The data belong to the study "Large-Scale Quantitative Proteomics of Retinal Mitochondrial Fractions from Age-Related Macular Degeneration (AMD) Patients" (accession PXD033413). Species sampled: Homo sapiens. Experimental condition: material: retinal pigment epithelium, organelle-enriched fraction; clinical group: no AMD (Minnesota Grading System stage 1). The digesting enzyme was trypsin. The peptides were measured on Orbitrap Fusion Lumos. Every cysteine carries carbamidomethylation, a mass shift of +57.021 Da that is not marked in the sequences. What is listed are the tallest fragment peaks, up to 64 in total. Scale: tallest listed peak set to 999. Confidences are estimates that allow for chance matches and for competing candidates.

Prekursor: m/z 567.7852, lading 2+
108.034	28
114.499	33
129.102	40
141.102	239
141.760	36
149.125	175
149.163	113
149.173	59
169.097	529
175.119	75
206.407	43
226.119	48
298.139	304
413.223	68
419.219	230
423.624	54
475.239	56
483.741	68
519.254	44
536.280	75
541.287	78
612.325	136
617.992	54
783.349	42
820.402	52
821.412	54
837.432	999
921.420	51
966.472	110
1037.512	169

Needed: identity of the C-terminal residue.
Arginine, R.

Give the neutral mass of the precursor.
The value is 1133.556 Da, the product of (m/z − 1.00728) and 2.

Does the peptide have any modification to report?
No modifications to list.

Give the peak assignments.
175.12 = y1 +R | 413.22 = y3 +HT | 541.29 = y4 +Q | 612.33 = y5 +A | 837.43 = y7 +PQ | 419.22 = y7^2 | 966.47 = y8 +E | 483.74 = y8^2 | 1037.51 = y9 +A | 519.25 = y9^2 | 169.10 = b2 +PA | 298.14 = b3 +E | 820.40 = y7-NH3 | 141.10 = a2 | 226.12 = internal PQ | 821.41 = y7-NH3+i

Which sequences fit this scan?
PAEPQAQHTR
Probability: 0.99
Other candidates: none

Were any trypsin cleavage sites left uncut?
The peptide contains none.

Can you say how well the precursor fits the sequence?
Referenced to the computed m/z of 567.7862, the error is -1.7 ppm.

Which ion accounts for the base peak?
m/z: 837.432 | Ion: y7 | Description: the last 7 residues (PQAQHTR), charge 1+

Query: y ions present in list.
y1, y3, y4, y5, y7, y8 and y9.